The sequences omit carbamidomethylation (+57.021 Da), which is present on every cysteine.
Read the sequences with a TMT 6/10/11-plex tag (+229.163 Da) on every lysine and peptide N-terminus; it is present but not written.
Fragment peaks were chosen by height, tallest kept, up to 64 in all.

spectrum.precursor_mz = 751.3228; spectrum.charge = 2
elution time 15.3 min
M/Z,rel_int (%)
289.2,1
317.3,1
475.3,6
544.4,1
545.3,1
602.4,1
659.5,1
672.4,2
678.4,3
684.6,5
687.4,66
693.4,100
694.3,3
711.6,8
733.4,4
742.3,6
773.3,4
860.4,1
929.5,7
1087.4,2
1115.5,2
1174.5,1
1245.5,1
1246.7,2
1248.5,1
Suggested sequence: SGGGGGGGGSS(+79.97)WGGR
Estimated probability: 0.90
Close rivals: none in contention
Modifications: phosphorylation on S11 | Calculated monoisotopic mass: 1500.6310 Da | Precursor mass error: +0.0 ppm | Share of listed intensity explained: 12% | From protein: Heterogeneous nuclear ribonucleoprotein A0 (HNRNPA0, Q13151) | Location: 270-284 | Organism: Homo sapiens | Measured neutral mass: 1500.631 Da
Peak labels:
475.3 y4
545.3 b5
773.3 b9
860.4 b10
544.4 y5-H3PO4
929.5 b11-H3PO4
1115.5 b12-H3PO4
742.3 precursor-H2O++

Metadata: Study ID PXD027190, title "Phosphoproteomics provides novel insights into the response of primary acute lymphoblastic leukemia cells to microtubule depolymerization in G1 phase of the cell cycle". The sample was obtained from Homo sapiens. Recorded for this sample: strain: ALL-5 primary acute lymphoblastic leukemia cells; material: cells (G1 phase, elutriated); health: acute lymphoblastic leukemia; medium: Iscove's Modified Dulbecco's Medium with supplements; extract: phosphopeptide enriched (TiO2 and Fe-NTA). The digesting enzyme was trypsin. MS instrument: Orbitrap Fusion Lumos. Expect fragment mass errors of up to 0.5 m/z.